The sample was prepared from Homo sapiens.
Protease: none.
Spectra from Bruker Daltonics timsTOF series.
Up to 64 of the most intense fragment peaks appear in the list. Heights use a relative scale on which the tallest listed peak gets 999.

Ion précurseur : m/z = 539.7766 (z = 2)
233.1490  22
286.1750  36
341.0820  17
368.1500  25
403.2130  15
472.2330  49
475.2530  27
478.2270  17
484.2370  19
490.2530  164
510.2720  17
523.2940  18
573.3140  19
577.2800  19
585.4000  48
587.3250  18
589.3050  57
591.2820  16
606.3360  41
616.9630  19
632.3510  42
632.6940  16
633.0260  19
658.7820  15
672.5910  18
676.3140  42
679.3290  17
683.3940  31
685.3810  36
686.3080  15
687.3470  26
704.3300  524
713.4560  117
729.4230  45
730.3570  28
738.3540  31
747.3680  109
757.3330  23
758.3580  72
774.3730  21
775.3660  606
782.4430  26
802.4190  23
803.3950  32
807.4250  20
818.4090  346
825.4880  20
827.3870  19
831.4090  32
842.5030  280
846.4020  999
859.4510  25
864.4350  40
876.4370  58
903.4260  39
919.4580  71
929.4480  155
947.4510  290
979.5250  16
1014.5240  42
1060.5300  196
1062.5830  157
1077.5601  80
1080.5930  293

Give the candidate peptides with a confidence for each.
FRADVDAATL [0.90]

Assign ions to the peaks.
{"233.1490": "y2", "589.3050": "b5", "704.3300": "b6", "775.3660": "b7", "846.4020": "b8", "947.4510": "b9", "286.1750": "y3-H2O", "472.2330": "b4-H2O", "929.4480": "b9-H2O", "747.3680": "a7", "818.4090": "a8", "919.4580": "a9"}

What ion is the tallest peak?
Assignment for m/z 846.4020: b8, i.e. the first 8 residues (FRADVDAA), charge 1+.

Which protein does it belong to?
Desmin (DES, P17661), residues 211 to 220.